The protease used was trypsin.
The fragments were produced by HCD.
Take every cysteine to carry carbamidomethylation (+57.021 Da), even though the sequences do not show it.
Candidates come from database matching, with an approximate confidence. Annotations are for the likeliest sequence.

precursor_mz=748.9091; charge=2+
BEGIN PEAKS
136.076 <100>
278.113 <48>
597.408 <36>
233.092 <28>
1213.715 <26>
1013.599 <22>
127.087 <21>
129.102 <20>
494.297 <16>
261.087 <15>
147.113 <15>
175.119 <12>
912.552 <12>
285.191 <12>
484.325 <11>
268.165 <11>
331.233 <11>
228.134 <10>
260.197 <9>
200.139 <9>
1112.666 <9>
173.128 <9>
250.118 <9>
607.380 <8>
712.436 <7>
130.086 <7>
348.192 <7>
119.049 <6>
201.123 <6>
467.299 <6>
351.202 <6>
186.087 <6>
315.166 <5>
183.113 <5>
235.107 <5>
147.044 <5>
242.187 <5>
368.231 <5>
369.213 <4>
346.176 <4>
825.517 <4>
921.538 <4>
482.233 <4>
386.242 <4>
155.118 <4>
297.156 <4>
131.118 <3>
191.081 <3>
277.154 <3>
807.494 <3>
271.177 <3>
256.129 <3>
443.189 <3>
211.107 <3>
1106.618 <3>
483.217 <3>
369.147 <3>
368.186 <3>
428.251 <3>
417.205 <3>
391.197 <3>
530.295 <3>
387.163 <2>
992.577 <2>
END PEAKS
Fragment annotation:
ion	m/z
immonium Y	136.076
b2	278.113
y1-H2O	129.102
y4	494.297
b2-NH3	261.087
y1	147.113
y3	331.233
y2	260.197
a2	250.118
y5	607.380
y1-NH3	130.086
int. IYA	348.192
int. NSI	315.166
y2-H2O	242.187
y8	921.538
int. NSI-H2O	297.156
y7	807.494
y10	1106.618
int. NSII	428.251
b3	391.197
int. NANS	387.163
y9	992.577
Likeliest peptide: YNLNANSIIYALK
Estimated confidence: uncertain
Competing matches: YNLNANSILYALK [uncertain]